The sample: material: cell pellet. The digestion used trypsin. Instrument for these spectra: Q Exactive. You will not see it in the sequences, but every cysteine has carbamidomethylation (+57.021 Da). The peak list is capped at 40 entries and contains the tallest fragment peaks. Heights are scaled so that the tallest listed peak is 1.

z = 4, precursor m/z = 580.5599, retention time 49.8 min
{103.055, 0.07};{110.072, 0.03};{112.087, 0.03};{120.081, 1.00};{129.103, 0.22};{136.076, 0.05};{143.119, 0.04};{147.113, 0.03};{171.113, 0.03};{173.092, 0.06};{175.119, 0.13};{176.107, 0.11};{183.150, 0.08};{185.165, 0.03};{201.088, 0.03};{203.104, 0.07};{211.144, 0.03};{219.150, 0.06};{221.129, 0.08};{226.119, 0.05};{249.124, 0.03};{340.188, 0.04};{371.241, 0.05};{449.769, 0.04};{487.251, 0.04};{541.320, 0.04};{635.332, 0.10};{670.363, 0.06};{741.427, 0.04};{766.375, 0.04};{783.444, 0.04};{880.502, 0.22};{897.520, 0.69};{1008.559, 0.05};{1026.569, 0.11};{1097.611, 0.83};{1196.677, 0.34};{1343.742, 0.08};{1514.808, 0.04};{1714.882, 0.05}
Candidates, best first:
* FTDKLAEGNFVAEPLEINRR [0.90]
Modified residues: none; Chemical formula: C103H163N29O32; Explained intensity: 80%; Protein: Methyl-accepting transducer domain-containing protein (HMPREF9195_00883, A0AA87TFC8); Location: 242-261; Neutral mass: 2318.210 Da
Ions assigned:
175.119 → y_1
897.520 → y_7
1026.569 → y_8
1097.611 → y_9
1196.677 → y_10
1343.742 → y_11
1514.808 → y_13
1714.882 → y_15
249.124 → b_2
541.320 → y_4-17
670.363 → y_5-17
783.444 → y_6-17
880.502 → y_7-17
1008.559 → y_8-18
221.129 → a_2
143.119 → int. VA-28
171.113 → int. VA
173.092 → int. AE-28
183.150 → int. PL-28
201.088 → int. AE
211.144 → int. PL
340.188 → int. EPL
112.087 → Imm-R-17
120.081 → Imm-F